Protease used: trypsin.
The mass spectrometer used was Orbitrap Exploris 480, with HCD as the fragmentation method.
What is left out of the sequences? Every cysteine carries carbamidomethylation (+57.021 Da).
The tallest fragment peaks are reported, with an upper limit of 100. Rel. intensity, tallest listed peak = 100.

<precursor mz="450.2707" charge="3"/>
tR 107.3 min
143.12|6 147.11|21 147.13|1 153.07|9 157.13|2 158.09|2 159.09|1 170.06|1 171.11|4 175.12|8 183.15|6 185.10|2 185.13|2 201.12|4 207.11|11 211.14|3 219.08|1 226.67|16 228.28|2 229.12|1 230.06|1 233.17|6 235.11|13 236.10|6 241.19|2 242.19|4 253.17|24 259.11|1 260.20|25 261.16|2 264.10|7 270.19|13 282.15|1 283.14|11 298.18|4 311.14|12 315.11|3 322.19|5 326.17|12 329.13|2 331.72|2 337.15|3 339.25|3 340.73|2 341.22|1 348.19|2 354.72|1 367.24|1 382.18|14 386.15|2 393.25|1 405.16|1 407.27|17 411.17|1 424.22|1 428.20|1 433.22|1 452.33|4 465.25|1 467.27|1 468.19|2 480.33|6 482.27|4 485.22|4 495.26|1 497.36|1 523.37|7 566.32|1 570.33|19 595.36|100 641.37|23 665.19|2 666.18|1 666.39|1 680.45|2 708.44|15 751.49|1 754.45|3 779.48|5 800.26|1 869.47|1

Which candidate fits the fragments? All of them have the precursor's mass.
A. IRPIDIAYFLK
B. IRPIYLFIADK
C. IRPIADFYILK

The answer is IRPIDIAYFLK, option A. Ion types: b and y; matched: 14 for A, 5 for B and 7 for C.

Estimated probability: 99%
Peak identities:
147.11	y1
157.13	int IA-CO
175.12	b3-H2O++
183.15	int PI-CO
185.13	int IA
201.12	int ID-CO
207.11	int AY-CO
211.14	int PI
229.12	int ID
233.17	int FL-CO
235.11	int AY
242.19	y2-H2O
253.17	b2-NH3
260.20	y2
261.16	int FL
270.19	b2
283.14	int YF-CO
298.18	b5++
311.14	int YF
326.17	int PID
339.25	a3
348.19	int IAY
354.72	b6++
367.24	b3
382.18	int AYF
407.27	y3
424.22	int YFL
452.33	a4
480.33	b4
482.27	int RPID
495.26	int IAYF
570.33	y4
595.36	b5
641.37	y5
708.44	b6
751.49	a7
754.45	y6
779.48	b7